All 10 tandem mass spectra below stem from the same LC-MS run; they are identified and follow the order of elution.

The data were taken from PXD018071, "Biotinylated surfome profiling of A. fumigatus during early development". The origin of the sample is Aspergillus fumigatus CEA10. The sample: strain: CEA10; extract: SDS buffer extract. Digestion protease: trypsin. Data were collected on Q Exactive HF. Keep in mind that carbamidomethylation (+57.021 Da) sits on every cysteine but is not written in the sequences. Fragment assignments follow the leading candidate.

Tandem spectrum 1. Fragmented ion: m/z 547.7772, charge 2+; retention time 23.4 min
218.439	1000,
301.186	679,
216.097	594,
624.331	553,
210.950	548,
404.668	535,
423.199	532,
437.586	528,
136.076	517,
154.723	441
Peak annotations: 301.186 is y_3; 624.331 is y_6; 216.097 is b_2
Best hit: SQSPAPPEPGK, strong

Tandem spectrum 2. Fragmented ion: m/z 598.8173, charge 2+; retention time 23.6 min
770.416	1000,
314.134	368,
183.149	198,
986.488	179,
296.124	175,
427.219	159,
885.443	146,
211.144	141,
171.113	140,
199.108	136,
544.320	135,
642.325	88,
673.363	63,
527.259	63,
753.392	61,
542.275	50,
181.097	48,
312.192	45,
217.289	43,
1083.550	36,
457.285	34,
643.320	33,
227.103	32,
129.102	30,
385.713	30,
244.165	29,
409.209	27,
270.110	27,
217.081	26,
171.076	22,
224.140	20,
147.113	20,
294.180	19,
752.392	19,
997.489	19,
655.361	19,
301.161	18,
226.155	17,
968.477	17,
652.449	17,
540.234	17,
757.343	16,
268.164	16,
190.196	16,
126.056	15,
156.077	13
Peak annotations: 147.113 is y_1; 244.165 is y_2; 457.285 is y_4; 544.320 is y_5; 673.363 is y_6; 770.416 is y_7; 385.713 is y_7^2; 885.443 is y_8; 986.488 is y_9; 1083.550 is y_10; 542.275 is y_10^2; 211.144 is b_2; 312.192 is b_3; 427.219 is b_4; 129.102 is y_1-H2O; 226.155 is y_2-H2O; 753.392 is y_7-NH3; 968.477 is y_9-H2O; 294.180 is b_3-H2O; 409.209 is b_4-H2O; 183.149 is a_2; 171.113 is PT-CO internal; 181.097 is PT-H2O internal; 199.108 is PT internal; 217.081 is TD internal; 227.103 is PE internal; 296.124 is PTD-H2O internal; 301.161 is SGR internal; 314.134 is PTD internal; 527.259 is PESGR internal; 540.234 is PTDPE internal
Best hit: LPTDPESGRPK, very strong

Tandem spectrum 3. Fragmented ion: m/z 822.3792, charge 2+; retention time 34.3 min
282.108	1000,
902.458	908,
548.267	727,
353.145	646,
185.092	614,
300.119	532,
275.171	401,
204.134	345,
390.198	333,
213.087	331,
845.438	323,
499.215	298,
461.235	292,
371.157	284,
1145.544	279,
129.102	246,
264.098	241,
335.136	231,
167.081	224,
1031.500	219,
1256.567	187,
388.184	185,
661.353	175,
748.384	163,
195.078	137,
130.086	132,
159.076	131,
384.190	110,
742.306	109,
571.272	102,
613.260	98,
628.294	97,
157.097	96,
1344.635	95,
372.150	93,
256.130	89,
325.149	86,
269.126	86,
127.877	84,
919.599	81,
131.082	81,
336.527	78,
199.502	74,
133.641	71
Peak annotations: 204.134 is y_2; 275.171 is y_3; 390.198 is y_4; 461.235 is y_5; 548.267 is y_6; 661.353 is y_7; 748.384 is y_8; 845.438 is y_9; 902.458 is y_10; 1031.500 is y_11; 1145.544 is y_12; 1344.635 is y_14; 213.087 is b_2; 300.119 is b_3; 371.157 is b_4; 499.215 is b_5; 613.260 is b_6; 742.306 is b_7; 129.102 is y_1-H2O; 130.086 is y_1-NH3; 1256.567 is y_13-NH3; 628.294 is y_13-H2O^2; 195.078 is b_2-H2O; 282.108 is b_3-H2O; 353.145 is b_4-H2O; 185.092 is a_2; 131.082 is SA-CO internal; 159.076 is SA internal; 256.130 is PSA internal; 372.150 is QNE internal; 384.190 is PSAQ internal; 571.272 is PSLSAD internal
Best hit: DPSAQNEGPSLSADAGK, very strong

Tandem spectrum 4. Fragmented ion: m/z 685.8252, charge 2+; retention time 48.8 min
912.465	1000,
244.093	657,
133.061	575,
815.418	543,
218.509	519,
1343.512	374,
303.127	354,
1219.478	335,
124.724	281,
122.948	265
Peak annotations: 815.418 is y_7; 912.465 is y_8; 244.093 is b_2
Best hit: DQGSAPPWAAQSR, strong

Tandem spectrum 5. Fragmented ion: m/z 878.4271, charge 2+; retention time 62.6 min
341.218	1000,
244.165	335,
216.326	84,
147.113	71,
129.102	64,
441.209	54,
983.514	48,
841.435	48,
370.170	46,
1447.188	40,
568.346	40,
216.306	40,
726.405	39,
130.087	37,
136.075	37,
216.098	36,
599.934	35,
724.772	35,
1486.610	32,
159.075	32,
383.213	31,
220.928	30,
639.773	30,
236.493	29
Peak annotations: 147.113 is y_1; 244.165 is y_2; 341.218 is y_3; 568.346 is y_6; 726.405 is y_8; 841.435 is y_9; 983.514 is y_11; 129.102 is y_1-H2O; 130.087 is y_1-NH3; 441.209 is b_6-H2O; 159.075 is TG internal; 216.098 is TGG internal
Best hit: AATGGTADQAADSAAGVPPK, strong

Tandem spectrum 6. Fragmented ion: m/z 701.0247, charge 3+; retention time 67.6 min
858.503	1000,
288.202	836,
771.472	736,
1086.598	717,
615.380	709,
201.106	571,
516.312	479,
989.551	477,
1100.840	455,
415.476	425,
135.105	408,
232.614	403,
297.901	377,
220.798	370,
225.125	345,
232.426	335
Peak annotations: 288.202 is y_2; 516.312 is y_4; 615.380 is y_5; 771.472 is y_7; 858.503 is y_8; 989.551 is y_9; 1086.598 is y_10
Best hit: ADIGDSSQIGAPMSGVVVEIR, strong

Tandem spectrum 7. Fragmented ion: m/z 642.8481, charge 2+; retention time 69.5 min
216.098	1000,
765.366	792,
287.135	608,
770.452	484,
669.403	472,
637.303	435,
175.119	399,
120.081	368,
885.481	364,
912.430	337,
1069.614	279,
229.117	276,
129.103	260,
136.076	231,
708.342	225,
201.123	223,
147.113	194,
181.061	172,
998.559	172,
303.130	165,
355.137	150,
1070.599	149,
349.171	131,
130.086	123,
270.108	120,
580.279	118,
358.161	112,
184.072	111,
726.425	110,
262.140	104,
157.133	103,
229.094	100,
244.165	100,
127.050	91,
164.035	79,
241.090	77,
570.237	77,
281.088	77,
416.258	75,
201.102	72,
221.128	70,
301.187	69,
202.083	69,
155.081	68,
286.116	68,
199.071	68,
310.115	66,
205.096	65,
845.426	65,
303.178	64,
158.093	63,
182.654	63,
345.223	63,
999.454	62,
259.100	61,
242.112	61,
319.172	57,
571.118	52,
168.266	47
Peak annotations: 175.119 is y_1; 303.178 is y_2; 416.258 is y_3; 669.403 is y_6; 770.452 is y_7; 885.481 is y_8; 998.559 is y_9; 216.098 is b_2; 287.135 is b_3; 158.093 is y_1-NH3; 199.071 is b_2-NH3; 270.108 is b_3-NH3
Best hit: SQAIDTPGVIQR, very strong

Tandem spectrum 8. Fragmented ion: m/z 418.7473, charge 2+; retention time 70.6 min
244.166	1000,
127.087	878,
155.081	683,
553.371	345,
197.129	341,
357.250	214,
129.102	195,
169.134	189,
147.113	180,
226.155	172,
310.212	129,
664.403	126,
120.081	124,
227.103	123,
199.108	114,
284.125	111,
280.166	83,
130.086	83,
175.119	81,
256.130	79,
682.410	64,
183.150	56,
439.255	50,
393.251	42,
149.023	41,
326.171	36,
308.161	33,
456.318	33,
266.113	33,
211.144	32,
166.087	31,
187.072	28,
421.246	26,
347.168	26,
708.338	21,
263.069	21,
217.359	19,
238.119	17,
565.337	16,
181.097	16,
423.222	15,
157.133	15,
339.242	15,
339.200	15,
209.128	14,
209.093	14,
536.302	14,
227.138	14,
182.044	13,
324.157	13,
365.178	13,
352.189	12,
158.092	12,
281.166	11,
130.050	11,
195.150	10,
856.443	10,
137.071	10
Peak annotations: 147.113 is y_1; 244.166 is y_2; 357.250 is y_3; 456.318 is y_4; 553.371 is y_5; 682.410 is y_6; 155.081 is b_2; 284.125 is b_3; 129.102 is y_1-H2O; 130.086 is y_1-NH3; 226.155 is y_2-H2O; 227.138 is y_2-NH3; 339.242 is y_3-H2O; 664.403 is y_6-H2O; 137.071 is b_2-H2O; 266.113 is b_3-H2O; 127.087 is a_2; 256.130 is a_3; 169.134 is PV-CO internal; 183.150 is LP-CO internal; 197.129 is PV internal; 199.108 is PE-CO internal; 209.093 is PE-H2O internal; 211.144 is LP internal; 227.103 is PE internal; 308.161 is EPV-H2O internal; 310.212 is PVL internal; 324.157 is PEP internal; 326.171 is EPV internal; 423.222 is PEPV internal; 439.255 is EPVL internal
Best hit: GPEPVLPK, very strong

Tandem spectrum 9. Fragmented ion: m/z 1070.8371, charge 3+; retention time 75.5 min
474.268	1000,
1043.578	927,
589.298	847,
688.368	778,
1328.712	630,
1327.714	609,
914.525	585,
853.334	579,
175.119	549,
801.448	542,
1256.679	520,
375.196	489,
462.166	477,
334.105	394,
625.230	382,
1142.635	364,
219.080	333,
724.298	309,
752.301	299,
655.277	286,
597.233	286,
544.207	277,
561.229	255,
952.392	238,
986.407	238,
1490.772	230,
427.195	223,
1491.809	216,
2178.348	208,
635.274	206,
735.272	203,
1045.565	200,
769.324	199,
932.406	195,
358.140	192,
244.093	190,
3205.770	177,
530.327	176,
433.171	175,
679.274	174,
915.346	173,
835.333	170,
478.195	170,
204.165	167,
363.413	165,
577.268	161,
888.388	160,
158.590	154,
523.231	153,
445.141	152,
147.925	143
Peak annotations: 175.119 is y_1; 375.196 is y_3; 474.268 is y_4; 589.298 is y_5; 688.368 is y_6; 801.448 is y_7; 914.525 is y_8; 1043.578 is y_9; 1142.635 is y_10; 1256.679 is y_11; 1327.714 is y_12; 1490.772 is y_13; 219.080 is b_2; 334.105 is b_3; 462.166 is b_4; 625.230 is b_5; 724.298 is b_6; 853.334 is b_7; 952.392 is b_8; 445.141 is b_4-NH3; 561.229 is b_5-CH4SO; 835.333 is b_7-H2O; 597.233 is a_5; 244.093 is DQ internal; 427.195 is PGGTN internal; 478.195 is ADQY internal; 1328.712 is y_12+i
Best hit: M(+15.99)ADQYVEVPGGTNNNNYANVELIVDVAER, very strong

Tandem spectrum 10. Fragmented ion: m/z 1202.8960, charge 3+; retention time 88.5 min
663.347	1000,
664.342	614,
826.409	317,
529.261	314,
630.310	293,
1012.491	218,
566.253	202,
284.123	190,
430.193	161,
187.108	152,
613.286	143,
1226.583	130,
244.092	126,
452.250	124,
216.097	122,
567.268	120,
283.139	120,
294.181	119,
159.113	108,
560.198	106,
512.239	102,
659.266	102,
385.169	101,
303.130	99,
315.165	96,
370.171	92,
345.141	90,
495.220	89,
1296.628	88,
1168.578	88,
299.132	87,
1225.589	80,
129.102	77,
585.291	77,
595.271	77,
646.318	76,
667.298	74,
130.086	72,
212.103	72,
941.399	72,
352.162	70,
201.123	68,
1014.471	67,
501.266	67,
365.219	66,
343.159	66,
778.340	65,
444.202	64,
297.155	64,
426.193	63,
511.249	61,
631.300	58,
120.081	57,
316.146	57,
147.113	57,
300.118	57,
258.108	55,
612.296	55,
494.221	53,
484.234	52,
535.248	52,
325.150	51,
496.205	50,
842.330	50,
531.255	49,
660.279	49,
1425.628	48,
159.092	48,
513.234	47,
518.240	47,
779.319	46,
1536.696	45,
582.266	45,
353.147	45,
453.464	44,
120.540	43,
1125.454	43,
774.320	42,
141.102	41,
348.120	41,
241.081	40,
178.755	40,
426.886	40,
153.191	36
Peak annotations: 147.113 is y_1; 294.181 is y_2; 365.219 is y_3; 452.250 is y_4; 663.347 is y_6; 826.409 is y_7; 1012.491 is y_8; 1168.578 is y_10; 1225.589 is y_11; 1296.628 is y_12; 187.108 is b_2; 430.193 is b_4; 529.261 is b_5; 630.310 is b_6; 129.102 is y_1-H2O; 130.086 is y_1-NH3; 646.318 is y_6-NH3; 511.249 is b_5-H2O; 512.239 is b_5-NH3; 612.296 is b_6-H2O; 613.286 is b_6-NH3; 159.113 is a_2; 501.266 is a_5; 201.123 is VT internal; 212.103 is NP internal; 216.097 is SQ internal; 244.092 is EN internal; 258.108 is QE internal; 283.139 is PAN internal; 284.123 is PAD internal; 297.155 is NVT-H2O internal; 299.132 is PNS internal; 300.118 is PDS internal; 315.165 is NVT internal; 325.150 is VEN-H2O internal; 343.159 is VEN internal; 345.141 is SQE internal; 348.120 is SME internal; 370.171 is PNSA internal; 385.169 is TPAD internal; 495.220 is PANPD internal; 560.198 is PDSME internal; 566.253 is PADPAN internal; 659.266 is PDSMEV internal; 120.081 is immonium F; 159.092 is immonium W
Best hit: SVENVTPADPANPDSMEVISQEAGGVWYPNSAFK, strong